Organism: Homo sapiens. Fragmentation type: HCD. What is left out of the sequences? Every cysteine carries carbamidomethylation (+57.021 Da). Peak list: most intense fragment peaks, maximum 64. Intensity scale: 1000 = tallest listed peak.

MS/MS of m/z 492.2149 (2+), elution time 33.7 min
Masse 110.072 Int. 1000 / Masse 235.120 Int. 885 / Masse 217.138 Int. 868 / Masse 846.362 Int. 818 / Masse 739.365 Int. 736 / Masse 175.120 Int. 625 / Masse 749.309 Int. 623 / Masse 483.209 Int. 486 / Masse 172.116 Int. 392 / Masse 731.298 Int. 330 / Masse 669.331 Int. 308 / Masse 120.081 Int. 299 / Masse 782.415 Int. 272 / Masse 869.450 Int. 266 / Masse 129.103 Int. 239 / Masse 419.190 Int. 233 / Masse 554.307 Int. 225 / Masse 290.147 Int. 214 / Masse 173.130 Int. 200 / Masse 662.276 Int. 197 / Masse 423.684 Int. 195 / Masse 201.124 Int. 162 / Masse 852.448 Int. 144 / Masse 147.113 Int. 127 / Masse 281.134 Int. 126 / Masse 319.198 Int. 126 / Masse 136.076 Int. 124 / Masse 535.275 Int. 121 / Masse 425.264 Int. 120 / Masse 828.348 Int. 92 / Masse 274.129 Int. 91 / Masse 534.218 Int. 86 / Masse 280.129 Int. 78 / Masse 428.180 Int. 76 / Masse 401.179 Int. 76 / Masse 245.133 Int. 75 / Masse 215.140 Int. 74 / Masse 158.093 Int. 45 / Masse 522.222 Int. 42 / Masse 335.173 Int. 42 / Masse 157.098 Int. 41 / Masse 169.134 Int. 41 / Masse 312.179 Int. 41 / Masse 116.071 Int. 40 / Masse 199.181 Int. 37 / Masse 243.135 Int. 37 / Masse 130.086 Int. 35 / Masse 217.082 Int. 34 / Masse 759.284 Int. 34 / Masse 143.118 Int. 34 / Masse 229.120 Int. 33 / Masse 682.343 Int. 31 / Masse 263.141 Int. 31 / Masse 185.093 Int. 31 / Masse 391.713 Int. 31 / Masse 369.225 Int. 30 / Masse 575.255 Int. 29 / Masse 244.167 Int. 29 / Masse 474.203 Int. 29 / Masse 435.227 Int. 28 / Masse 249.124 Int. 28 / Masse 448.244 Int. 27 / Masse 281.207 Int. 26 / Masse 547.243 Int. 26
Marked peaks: y1+ (175.120) | y2+ (290.147) | y3+ (419.190) | y4+ (534.218) | y5+ (662.276) | y6+ (749.309) | y7+ (846.362) | y7++ (423.684) | b2+ (235.120) | y1-NH3+ (158.093) | y3-H2O+ (401.179) | y6-H2O+ (731.298) | y7-H2O+ (828.348) | parent-H2O++ (483.209) | PS-CO internal (157.098) | PS internal (185.093) | PSQD internal (428.180) | imm. H (110.072)
First choice: HPSQDEDR
How sure: very high, 99%
Alternatives: nothing close
Mods: none; Error: +4.9 ppm; Source protein: Serine/threonine-protein phosphatase 6 regulatory subunit 2 (PPP6R2, O75170); Taxon: Homo sapiens; Observed mass: 982.415 Da; Order not fixed by the main ion series: none